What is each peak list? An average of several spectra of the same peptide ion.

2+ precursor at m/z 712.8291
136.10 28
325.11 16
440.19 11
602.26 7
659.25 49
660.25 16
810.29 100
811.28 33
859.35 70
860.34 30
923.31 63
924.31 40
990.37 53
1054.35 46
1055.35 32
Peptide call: ADALMLSGESAM(+15.99)GR
Confidence: weak
Assignments:
136.10 28 n/a
325.11 16 n/a
440.19 11 n/a
602.26 7 n/a
659.25 49 n/a
660.25 16 n/a
810.29 100 y(8)
811.28 33 y(8) M+1
859.35 70 n/a
860.34 30 n/a
923.31 63 y(9)
924.31 40 y(9) M+1
990.37 53 n/a
1054.35 46 y(10)
1055.35 32 y(10) M+1

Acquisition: The sample material stems from Zea mays. For these spectra the fragmentation method was HCD. Fragment tolerance: 0.5 m/z.